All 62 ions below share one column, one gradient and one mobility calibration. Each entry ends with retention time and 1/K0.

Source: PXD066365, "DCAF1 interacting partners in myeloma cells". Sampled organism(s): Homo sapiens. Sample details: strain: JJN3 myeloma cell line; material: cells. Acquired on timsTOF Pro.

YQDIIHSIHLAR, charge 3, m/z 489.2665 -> 1/K0 0.804, RT 66.4 min
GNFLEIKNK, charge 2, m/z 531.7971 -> 1/K0 0.857, RT 43.8 min
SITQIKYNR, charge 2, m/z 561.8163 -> 1/K0 0.884, RT 37.4 min
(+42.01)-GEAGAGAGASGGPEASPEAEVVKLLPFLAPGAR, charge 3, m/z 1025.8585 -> 1/K0 1.138, RT 113.6 min
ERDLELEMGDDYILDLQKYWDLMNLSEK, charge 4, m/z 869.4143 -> 1/K0 1.049, RT 114.4 min
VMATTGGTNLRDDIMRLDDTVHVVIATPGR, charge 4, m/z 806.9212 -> 1/K0 0.967, RT 100.1 min
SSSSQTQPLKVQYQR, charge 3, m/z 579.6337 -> 1/K0 0.797, RT 40.8 min
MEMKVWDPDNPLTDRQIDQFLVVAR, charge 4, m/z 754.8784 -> 1/K0 0.863, RT 104.0 min
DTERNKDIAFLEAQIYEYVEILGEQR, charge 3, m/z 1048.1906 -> 1/K0 1.025, RT 114.8 min
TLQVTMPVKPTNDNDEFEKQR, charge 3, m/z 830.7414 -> 1/K0 0.940, RT 64.8 min
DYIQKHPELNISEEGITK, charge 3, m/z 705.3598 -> 1/K0 0.850, RT 66.4 min
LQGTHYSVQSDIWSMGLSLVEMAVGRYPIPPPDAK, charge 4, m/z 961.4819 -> 1/K0 1.053, RT 118.3 min
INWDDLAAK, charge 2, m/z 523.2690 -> 1/K0 0.837, RT 72.2 min
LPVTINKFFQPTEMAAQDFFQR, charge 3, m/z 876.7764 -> 1/K0 0.982, RT 107.3 min
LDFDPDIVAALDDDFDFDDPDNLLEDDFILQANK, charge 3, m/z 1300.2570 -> 1/K0 1.169, RT 118.9 min
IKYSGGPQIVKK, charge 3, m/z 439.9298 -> 1/K0 0.764, RT 35.1 min
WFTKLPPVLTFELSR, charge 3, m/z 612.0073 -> 1/K0 0.813, RT 105.1 min
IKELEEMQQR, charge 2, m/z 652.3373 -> 1/K0 0.936, RT 41.7 min
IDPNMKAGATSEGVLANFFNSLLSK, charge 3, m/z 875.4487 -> 1/K0 0.974, RT 112.3 min
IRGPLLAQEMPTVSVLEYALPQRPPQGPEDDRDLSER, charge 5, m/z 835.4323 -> 1/K0 1.019, RT 99.5 min
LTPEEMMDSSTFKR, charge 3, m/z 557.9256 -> 1/K0 0.802, RT 71.6 min
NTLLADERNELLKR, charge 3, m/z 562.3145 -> 1/K0 0.813, RT 61.3 min
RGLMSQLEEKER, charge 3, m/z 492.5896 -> 1/K0 0.794, RT 43.5 min
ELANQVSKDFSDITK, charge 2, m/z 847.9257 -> 1/K0 1.072, RT 73.7 min
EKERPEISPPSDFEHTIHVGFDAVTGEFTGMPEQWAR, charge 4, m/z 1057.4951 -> 1/K0 0.988, RT 104.5 min
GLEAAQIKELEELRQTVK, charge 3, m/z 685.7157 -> 1/K0 0.919, RT 82.6 min
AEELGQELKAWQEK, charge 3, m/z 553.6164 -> 1/K0 0.820, RT 69.0 min
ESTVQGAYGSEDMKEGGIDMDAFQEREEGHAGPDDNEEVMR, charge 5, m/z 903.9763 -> 1/K0 1.006, RT 79.8 min
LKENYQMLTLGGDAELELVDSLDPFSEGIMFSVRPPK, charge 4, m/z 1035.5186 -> 1/K0 1.121, RT 128.0 min
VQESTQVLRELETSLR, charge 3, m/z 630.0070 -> 1/K0 0.880, RT 89.5 min
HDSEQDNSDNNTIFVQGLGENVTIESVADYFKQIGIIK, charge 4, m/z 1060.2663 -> 1/K0 1.162, RT 115.4 min
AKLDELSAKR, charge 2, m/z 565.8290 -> 1/K0 0.875, RT 15.0 min
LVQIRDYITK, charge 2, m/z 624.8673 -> 1/K0 0.911, RT 61.9 min
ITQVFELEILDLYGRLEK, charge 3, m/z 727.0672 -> 1/K0 0.916, RT 109.9 min
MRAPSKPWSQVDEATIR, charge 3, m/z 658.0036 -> 1/K0 0.853, RT 57.4 min
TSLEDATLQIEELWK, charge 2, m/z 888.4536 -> 1/K0 1.083, RT 109.2 min
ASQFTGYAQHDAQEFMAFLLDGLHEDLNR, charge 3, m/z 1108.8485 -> 1/K0 1.271, RT 115.0 min
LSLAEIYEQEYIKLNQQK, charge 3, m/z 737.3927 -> 1/K0 0.980, RT 97.4 min
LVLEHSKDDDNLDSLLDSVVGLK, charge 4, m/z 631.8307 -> 1/K0 0.887, RT 103.6 min
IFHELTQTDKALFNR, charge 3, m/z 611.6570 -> 1/K0 0.866, RT 69.0 min
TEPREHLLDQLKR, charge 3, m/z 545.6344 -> 1/K0 0.783, RT 45.4 min
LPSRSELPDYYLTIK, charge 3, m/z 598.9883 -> 1/K0 0.810, RT 82.4 min
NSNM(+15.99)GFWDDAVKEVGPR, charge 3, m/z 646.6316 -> 1/K0 0.855, RT 78.5 min
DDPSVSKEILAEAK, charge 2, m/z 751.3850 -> 1/K0 1.021, RT 63.8 min
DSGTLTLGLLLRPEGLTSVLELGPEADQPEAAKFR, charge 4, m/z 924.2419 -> 1/K0 1.017, RT 111.9 min
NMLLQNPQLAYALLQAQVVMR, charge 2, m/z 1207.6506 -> 1/K0 1.316, RT 112.2 min
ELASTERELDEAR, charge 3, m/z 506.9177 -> 1/K0 0.793, RT 46.2 min
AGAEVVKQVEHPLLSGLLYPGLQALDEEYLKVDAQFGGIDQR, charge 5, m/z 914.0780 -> 1/K0 1.117, RT 112.9 min
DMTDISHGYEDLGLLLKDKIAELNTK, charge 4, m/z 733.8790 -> 1/K0 0.935, RT 106.9 min
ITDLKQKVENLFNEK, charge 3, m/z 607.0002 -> 1/K0 0.844, RT 79.6 min
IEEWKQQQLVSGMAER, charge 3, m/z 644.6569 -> 1/K0 0.835, RT 66.1 min
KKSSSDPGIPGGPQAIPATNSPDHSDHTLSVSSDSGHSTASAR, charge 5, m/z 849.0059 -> 1/K0 1.043, RT 53.4 min
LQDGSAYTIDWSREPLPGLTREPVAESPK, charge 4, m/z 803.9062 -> 1/K0 1.012, RT 91.2 min
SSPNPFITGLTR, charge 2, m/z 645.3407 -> 1/K0 0.919, RT 76.0 min
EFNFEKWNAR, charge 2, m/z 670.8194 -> 1/K0 0.939, RT 66.7 min
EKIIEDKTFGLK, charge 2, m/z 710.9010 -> 1/K0 0.979, RT 51.8 min
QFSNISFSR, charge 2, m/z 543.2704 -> 1/K0 0.836, RT 59.3 min
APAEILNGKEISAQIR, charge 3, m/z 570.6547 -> 1/K0 0.827, RT 68.0 min
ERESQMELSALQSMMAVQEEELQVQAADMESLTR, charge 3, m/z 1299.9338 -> 1/K0 1.190, RT 113.4 min
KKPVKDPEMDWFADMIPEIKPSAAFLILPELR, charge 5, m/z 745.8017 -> 1/K0 0.961, RT 113.1 min
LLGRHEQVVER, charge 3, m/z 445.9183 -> 1/K0 0.814, RT 33.3 min
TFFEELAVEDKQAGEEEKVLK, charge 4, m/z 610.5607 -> 1/K0 0.877, RT 87.5 min